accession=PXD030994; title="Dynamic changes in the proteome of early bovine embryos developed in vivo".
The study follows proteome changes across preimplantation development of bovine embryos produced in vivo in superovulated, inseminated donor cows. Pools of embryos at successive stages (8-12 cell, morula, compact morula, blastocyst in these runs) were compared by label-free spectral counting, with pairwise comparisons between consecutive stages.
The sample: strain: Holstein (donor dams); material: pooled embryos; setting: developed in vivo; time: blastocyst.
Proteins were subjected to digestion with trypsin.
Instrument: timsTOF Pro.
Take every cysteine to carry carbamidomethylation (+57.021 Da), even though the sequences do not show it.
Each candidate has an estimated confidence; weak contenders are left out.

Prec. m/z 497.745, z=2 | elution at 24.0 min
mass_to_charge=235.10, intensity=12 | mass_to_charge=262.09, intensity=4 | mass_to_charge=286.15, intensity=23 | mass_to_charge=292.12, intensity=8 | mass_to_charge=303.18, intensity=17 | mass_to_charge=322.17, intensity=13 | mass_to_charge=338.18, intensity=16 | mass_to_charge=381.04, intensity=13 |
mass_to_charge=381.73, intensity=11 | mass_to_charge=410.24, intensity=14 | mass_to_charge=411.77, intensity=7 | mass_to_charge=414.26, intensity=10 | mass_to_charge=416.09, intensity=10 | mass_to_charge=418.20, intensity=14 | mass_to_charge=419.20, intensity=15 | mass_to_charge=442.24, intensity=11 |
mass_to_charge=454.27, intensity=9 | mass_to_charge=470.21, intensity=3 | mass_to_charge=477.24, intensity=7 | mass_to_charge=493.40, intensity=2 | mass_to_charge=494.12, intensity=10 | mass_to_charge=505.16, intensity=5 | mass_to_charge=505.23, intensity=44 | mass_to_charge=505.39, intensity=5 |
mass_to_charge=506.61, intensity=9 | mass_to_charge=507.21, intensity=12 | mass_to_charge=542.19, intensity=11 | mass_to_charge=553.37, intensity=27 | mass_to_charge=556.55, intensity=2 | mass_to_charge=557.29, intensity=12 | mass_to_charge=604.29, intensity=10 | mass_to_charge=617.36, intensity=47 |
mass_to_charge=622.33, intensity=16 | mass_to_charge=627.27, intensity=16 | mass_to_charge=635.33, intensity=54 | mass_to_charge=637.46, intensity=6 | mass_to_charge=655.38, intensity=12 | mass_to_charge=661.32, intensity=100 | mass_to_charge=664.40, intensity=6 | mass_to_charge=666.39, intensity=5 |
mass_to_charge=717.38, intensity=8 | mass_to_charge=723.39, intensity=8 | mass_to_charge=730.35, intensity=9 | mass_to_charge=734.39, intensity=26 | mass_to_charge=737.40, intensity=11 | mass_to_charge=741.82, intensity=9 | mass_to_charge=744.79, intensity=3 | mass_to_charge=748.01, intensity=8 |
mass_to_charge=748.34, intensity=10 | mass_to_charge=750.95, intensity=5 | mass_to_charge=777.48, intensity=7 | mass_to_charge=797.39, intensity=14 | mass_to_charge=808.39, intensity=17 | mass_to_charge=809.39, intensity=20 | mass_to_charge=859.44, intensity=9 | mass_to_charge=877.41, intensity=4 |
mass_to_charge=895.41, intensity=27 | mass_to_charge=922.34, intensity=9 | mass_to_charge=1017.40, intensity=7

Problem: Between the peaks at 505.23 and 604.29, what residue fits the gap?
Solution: gap=99.06; residue=valine (V); residue mass=99.07

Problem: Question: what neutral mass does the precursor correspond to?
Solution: Take the m/z, subtract 1.00728, multiply what remains by 2, and you get 993.475 Da.

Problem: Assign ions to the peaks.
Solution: 303.18 y2 +QR, 418.20 y3 +D, 505.23 y4 +S, 604.29 y5 +V, 661.32 y6 +G, 808.39 y7 +F, 895.41 y8 +S, 286.15 y2-NH3, 877.41 y8-H2O

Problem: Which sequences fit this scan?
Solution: VSFGVSDQR
How sure: high, 90%

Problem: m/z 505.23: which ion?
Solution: The peak at m/z 505.23 is the ion y4, which here means the last 4 residues (SDQR), charge 1+.